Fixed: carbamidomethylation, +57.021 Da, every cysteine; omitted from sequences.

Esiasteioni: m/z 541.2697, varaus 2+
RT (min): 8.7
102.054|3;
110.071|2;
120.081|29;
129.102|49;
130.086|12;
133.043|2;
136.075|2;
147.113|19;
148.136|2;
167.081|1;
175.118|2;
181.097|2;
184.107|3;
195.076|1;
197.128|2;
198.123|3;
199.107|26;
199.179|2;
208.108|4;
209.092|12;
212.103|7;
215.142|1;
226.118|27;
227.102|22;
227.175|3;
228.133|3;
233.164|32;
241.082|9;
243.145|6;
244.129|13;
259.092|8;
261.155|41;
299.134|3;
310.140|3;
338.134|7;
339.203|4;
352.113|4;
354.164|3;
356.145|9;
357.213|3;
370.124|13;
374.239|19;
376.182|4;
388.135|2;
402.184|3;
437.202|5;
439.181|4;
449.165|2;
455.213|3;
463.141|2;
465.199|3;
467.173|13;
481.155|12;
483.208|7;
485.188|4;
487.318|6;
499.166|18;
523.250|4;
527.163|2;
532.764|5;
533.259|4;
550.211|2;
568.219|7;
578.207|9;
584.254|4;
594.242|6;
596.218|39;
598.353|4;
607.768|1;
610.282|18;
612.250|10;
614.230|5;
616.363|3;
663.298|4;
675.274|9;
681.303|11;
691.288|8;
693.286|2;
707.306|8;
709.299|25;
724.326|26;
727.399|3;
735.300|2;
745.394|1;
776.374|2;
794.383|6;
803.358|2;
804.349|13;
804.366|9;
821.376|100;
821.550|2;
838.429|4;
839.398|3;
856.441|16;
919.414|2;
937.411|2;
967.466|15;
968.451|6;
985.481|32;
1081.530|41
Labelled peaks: 147.11 [y1], 376.18 [y3], 523.25 [y4], 610.28 [y5], 724.33 [y6], 821.38 [y7], 968.45 [y8], 129.10 [y1-H2O], 130.09 [y1-NH3], 244.13 [y2-H2O], 804.35 [y7-NH3], 402.18 [y7-H2O++], 233.16 [a2], 1081.53 [precursor], 299.13 [PNS internal], 675.27 [PNSFND internal], 120.08 [immonium F]
Peptide matches:
1) LFPNSFNDK (confidence 0.98)
Modified residues: none
Formula: C50H72N12O15
Monoisotopic mass: 1080.5240 Da
Intensity explained: 39%
Bonds covered: 7 of 8
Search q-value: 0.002
Residues whose order the peaks leave open: N7-D8

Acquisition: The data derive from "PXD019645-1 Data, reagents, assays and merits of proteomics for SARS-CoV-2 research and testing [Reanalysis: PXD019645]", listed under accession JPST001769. The protease used was trypsin. Acquisition was done on Orbitrap Fusion Lumos.